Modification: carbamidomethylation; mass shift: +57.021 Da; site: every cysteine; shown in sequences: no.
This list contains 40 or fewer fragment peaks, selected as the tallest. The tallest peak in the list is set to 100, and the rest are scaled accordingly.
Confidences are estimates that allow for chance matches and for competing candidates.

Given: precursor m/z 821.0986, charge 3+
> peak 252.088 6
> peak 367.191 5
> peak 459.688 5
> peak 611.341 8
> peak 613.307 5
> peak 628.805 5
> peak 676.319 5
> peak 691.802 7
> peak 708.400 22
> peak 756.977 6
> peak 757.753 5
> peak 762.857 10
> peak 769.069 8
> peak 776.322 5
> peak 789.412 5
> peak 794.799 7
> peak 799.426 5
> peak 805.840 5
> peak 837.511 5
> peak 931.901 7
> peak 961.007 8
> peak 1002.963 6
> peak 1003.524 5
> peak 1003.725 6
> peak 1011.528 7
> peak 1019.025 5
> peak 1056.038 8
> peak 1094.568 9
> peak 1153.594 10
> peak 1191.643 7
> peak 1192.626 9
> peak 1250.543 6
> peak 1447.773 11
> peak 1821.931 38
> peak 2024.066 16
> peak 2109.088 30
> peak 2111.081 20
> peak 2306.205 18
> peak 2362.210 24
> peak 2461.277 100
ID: VGPVSTVGTTDKQPEEKPPLEPR (0.90)
Modified residues: none
Chemical formula: C107H177N29O37
Explained intensity: 57%
Cleavages seen: 11 of 22
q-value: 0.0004
Observed mass: 2460.274 Da
Assignments:
611.341 y5
708.400 y6
769.069 y21^3+
961.007 y17^2+
1011.528 y18^2+
1094.568 y9
1191.643 y10
1447.773 y12
1821.931 y16
2109.088 y19
2362.210 y22
2461.277 parent

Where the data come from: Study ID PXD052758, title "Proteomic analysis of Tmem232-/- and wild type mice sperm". The sample derives from Mus musculus. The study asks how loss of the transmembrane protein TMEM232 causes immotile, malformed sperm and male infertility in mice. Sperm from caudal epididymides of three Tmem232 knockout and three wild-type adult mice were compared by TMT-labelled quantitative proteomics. Conditions of this sample: material: sperm from caudal epididymis; time: 8 weeks old; multiplexed genotypes: Tmem232 knockout and wild type. Enzyme: trypsin. These spectra were measured on timsTOF Pro. Peaks come from MaxQuant's processed lists, in which most multiply charged fragments are given as 1+.